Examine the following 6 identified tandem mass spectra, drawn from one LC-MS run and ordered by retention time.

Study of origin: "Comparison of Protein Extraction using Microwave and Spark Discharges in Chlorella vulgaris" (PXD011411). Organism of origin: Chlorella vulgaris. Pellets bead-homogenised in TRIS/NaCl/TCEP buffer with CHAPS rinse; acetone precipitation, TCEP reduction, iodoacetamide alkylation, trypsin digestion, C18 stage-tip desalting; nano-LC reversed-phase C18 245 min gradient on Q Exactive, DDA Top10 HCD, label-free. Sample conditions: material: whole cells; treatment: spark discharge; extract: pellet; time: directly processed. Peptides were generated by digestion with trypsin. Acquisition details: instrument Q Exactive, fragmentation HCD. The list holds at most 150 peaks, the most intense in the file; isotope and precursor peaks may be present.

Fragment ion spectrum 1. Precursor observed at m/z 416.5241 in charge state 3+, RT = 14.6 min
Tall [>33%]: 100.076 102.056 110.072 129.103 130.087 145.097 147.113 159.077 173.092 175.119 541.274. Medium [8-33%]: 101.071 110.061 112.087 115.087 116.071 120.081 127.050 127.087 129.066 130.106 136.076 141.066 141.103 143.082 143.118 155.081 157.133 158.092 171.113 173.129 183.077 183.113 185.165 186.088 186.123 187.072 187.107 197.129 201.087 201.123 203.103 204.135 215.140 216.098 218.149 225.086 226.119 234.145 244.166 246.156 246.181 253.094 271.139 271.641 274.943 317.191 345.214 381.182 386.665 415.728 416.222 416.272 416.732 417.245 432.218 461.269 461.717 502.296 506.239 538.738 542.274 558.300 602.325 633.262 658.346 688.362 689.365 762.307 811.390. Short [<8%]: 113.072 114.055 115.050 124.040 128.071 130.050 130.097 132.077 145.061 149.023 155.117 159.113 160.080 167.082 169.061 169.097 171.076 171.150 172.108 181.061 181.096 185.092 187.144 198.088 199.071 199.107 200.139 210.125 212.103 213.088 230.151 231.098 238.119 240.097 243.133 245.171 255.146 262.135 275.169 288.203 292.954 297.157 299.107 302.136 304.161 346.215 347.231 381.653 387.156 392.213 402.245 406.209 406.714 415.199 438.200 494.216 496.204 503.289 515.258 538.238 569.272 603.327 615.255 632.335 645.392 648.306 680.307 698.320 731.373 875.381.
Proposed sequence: ATAELEHDSM[Oxidation]K
Match confidence: 99%
Modifications: oxidation on M10 | Calculated monoisotopic mass: 1246.5500 Da | Source protein: Uncharacterized protein (D9Q98_007335, A0A9D4TL06) | Protein's organism: Chlorella vulgaris
Fragment annotation: 102.056: E immonium | 110.072: H immonium | 129.103: y1-H2O | 130.087: y1-NH3 | 145.097: a2 | 147.113: y1 | 155.081: b2-H2O | 173.092: b2 | 226.119: b3-H2O | 230.151: y2-CH4SO | 240.097: y4-NH3++ | 302.136: int(TAE) | 381.182: y3 | 381.653: y6++ | 438.200: y7++ | 496.204: y4 | 506.239: y9-CH4SO++ | 538.238: y9++ | 615.255: y5-H2O | 633.262: y5 | 762.307: y6 | 811.390: y7-CH4SO | 875.381: y7

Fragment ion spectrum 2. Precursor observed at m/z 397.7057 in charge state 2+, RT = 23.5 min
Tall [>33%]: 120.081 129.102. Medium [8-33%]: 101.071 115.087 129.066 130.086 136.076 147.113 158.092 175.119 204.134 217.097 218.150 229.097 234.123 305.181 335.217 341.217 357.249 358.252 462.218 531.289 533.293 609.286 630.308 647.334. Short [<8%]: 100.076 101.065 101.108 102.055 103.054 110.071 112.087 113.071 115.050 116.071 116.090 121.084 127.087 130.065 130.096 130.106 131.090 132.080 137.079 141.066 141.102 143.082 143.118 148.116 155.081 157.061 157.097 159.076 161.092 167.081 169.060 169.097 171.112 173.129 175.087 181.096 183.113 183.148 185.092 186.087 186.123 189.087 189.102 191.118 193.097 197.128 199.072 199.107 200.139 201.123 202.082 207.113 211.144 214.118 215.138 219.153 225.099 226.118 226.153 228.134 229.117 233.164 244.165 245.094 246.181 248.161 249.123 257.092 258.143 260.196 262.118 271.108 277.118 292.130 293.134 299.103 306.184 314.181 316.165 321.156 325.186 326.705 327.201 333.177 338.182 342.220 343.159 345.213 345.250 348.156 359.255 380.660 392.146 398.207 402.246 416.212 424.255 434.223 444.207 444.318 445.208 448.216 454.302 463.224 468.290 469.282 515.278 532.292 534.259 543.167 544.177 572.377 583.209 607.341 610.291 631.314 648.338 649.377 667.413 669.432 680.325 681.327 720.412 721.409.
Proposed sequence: FNVETGK
Match confidence: 99%
Modifications: none | Calculated monoisotopic mass: 793.3970 Da | Source protein: Rubredoxin-like domain-containing protein (D9Q98_010545, A0A9D4YXN8) | Protein's organism: Chlorella vulgaris
Fragment annotation: 101.108: K immonium | 102.055: E immonium | 120.081: F immonium | 121.084: F immonium M+1 | 129.102: y1-H2O | 130.086: y1-NH3 | 131.090: y1-NH3 M+1 | 147.113: y1 | 148.116: y1 M+1 | 186.123: y2-H2O | 204.134: y2 | 234.123: a2 | 245.094: b2-NH3 | 258.143: y5-H2O++ | 262.118: b2 | 305.181: y3 | 306.184: y3 M+1 | 343.159: int(NVE) | 416.212: y4-H2O | 434.223: y4 | 444.207: int(NVET) | 445.208: int(NVET) M+1 | 515.278: y5-H2O | 533.293: y5 | 630.308: y6-NH3 | 631.314: y6-NH3 M+1 | 647.334: y6 | 648.338: y6 M+1
Looks chimeric with: NAFEDAK, charge 2, m/z 397.69; its peaks: 186.087: b2 | 218.150: y2 | 333.177: y3 | 462.218: y4 | 609.286: y5 | 680.325: y6

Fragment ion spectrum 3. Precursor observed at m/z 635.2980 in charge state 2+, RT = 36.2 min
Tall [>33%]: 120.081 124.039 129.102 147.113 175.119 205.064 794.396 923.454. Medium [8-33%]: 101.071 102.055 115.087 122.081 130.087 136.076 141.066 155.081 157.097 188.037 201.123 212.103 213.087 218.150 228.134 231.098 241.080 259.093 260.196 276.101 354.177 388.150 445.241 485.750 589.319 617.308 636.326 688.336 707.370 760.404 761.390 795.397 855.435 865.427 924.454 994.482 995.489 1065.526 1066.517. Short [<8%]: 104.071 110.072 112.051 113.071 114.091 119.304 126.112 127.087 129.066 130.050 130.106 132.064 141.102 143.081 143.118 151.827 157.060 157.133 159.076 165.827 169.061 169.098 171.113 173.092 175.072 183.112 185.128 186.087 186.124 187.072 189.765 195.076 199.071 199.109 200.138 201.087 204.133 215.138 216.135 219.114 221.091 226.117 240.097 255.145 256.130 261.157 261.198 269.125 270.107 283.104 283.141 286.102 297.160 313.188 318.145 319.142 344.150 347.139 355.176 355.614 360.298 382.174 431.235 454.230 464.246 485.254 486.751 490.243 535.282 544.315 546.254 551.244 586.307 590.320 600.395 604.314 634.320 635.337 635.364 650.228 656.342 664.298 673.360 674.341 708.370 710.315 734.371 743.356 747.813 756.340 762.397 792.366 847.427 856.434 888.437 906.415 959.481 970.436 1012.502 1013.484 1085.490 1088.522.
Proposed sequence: GM[Oxidation]AAYSELQQR
Match confidence: 99%
Modifications: oxidation on M2 | Calculated monoisotopic mass: 1268.5819 Da | Source protein: isocitrate lyase (D9Q98_005380, A0A9D4TLZ2) | Protein's organism: Chlorella vulgaris
Fragment annotation: 101.071: Q immonium | 102.055: E immonium | 136.076: Y immonium | 141.066: b2-CH4SO | 175.119: y1 | 205.064: b2 | 212.103: b3-CH4SO | 276.101: b3 | 283.141: b4-CH4SO | 319.142: a4 | 347.139: b4 | 431.235: y3 | 544.315: y4 | 656.342: y5-NH3 | 673.360: y5 | 743.356: y6-NH3 | 760.404: y6 | 906.415: y7-NH3 | 923.454: y7 | 924.454: y7 M+1 | 994.482: y8 | 995.489: y8 M+1 | 1065.526: y9

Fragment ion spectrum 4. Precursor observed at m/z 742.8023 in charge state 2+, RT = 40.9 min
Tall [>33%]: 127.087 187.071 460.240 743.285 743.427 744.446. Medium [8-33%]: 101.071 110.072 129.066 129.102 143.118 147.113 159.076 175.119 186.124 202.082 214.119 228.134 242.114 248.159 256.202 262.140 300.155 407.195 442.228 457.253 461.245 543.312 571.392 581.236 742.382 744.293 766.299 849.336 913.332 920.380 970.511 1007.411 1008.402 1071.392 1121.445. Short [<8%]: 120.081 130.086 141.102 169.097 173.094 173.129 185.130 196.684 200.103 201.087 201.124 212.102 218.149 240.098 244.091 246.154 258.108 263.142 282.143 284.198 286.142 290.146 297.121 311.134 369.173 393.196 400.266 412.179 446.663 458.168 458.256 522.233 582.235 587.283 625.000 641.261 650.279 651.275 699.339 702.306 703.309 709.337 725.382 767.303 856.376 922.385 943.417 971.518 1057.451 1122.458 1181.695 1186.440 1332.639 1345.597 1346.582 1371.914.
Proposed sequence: DALNSAM[Oxidation]DEEM[Oxidation]AR
Match confidence: 99%
Modifications: oxidation on M7 and oxidation on M11 | Calculated monoisotopic mass: 1483.5919 Da | Source protein: Pyruvate dehydrogenase E1 component subunit beta (D9Q98_001705, A0A9D4Z0I6) | Protein's organism: Chlorella vulgaris
Fragment annotation: 159.076: a2 | 175.119: y1 | 187.071: b2 | 246.154: y2 | 282.143: b3-H2O | 300.155: b3 | 393.196: y3 | 522.233: y4 | 641.261: y11-NH3++ | 651.275: y5 | 702.306: y6-CH4SO | 703.309: y6-CH4SO M+1 | 766.299: y6 | 767.303: y6 M+1 | 849.336: y7-CH4SO | 913.332: y7 | 920.380: y8-CH4SO | 1007.411: y9-CH4SO | 1071.392: y9 | 1121.445: y10-CH4SO | 1122.458: y10-CH4SO M+1

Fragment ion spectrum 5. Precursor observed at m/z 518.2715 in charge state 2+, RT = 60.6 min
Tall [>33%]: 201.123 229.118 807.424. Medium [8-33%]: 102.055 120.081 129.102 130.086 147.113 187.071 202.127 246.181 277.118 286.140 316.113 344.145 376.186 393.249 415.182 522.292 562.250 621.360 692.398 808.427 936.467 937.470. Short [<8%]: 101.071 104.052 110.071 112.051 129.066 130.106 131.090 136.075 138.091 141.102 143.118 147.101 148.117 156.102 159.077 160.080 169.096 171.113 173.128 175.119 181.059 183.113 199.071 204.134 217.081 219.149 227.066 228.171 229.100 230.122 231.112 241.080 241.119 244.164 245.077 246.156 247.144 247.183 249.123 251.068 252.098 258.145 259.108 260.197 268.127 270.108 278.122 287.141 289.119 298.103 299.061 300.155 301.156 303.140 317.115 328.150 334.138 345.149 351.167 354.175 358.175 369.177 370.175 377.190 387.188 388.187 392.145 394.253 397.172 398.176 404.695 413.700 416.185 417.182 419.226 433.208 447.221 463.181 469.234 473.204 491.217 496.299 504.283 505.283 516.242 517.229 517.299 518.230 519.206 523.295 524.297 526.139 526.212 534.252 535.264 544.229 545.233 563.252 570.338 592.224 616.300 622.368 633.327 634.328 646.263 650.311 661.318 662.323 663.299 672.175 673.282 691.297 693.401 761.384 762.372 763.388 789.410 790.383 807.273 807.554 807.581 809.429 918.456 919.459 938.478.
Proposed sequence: VEDAVEFVK
Match confidence: 99%
Modifications: none | Calculated monoisotopic mass: 1034.5284 Da | Source protein: Uncharacterized protein (D9Q98_001600, A0A9D4TUM8) | Protein's organism: Chlorella vulgaris
Fragment annotation: 102.055: E immonium | 120.081: F immonium | 129.102: y1-H2O | 130.086: y1-NH3 | 130.106: y1-H2O M+1 | 131.090: y1-NH3 M+1 | 143.118: int(AV-CO) | 147.113: y1 | 148.117: y1 M+1 | 159.077: int(DA-CO) | 160.080: int(DA-CO) M+1 | 171.113: int(AV) | 187.071: int(DA) | 201.123: a2 | 202.127: a2 M+1 | 217.081: int(ED-CO) | 219.149: int(FV-CO) | 227.066: int(ED-H2O) | 228.171: y2-H2O | 229.118: b2 | 230.122: b2 M+1 | 245.077: int(ED) | 246.181: y2 | 247.144: int(FV) | 247.183: y2 M+1 | 249.123: int(EF-CO) | 259.108: int(EF-H2O) | 277.118: int(EF) | 278.122: int(EF) M+1 | 286.140: int(DAV) | 287.141: int(DAV) M+1 | 298.103: int(EDA-H2O) | 300.155: int(AVE) | 301.156: int(AVE) M+1 | 316.113: int(EDA) | 317.115: int(EDA) M+1 | 344.145: b3 | 345.149: b3 M+1 | 358.175: int(VEF-H2O) | 376.186: int(VEF) | 377.190: int(VEF) M+1 | 387.188: a4 | 393.249: y3 | 394.253: y3 M+1 | 397.172: b4-H2O | 398.176: b4-H2O M+1 | 415.182: b4 | 416.185: b4 M+1 | 447.221: int(AVEF) | 504.283: y4-H2O | 505.283: y4-H2O M+1 | 522.292: y4 | 523.295: y4 M+1 | 524.297: y4 M+2 | 621.360: y5 | 622.368: y5 M+1 | 692.398: y6 | 693.401: y6 M+1 | 789.410: y7-H2O | 807.424: y7 | 808.427: y7 M+1 | 809.429: y7 M+2 | 918.456: y8-H2O | 919.459: y8-H2O M+1 | 936.467: y8 | 937.470: y8 M+1 | 938.478: y8 M+2

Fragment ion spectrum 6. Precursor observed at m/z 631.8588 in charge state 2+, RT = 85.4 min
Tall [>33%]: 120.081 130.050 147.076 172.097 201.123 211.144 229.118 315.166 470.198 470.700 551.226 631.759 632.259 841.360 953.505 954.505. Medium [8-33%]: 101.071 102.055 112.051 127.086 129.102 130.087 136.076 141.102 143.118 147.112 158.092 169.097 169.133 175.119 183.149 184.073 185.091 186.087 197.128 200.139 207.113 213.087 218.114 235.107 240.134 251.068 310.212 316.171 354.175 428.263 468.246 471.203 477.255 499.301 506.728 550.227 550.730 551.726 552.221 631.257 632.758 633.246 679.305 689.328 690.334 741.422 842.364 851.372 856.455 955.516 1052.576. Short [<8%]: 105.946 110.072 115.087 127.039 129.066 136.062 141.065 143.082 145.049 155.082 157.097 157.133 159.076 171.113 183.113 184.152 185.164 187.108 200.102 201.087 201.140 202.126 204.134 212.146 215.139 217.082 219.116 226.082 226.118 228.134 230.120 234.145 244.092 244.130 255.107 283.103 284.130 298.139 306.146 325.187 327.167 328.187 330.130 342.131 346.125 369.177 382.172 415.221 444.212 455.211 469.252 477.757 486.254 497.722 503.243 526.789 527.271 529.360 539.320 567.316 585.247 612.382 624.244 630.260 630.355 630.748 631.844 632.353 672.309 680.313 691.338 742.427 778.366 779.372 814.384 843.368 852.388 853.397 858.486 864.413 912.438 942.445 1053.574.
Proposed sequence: LPVPDELAGPVR
Match confidence: 99%
Modifications: none | Calculated monoisotopic mass: 1261.7030 Da | Source protein: Uncharacterized protein (D9Q98_009833, A0A9D4TFL6) | Protein's organism: Chlorella vulgaris
Fragment annotation: 102.055: E immonium | 158.092: y1-NH3 | 175.119: y1 | 183.149: a2 | 184.152: a2 M+1 | 211.144: b2 | 212.146: b2 M+1 | 226.118: int(AGP) | 310.212: b3 | 325.187: int(AGPV) | 342.131: int(PDE) | 428.263: y4 | 455.211: int(PDEL) | 468.246: y9-H2O++ | 477.255: y9++ | 477.757: y9++ M+1 | 499.301: y5 | 526.789: y10++ | 612.382: y6 | 741.422: y7 | 742.427: y7 M+1 | 856.455: y8 | 953.505: y9 | 954.505: y9 M+1 | 955.516: y9 M+2 | 1052.576: y10 | 1053.574: y10 M+1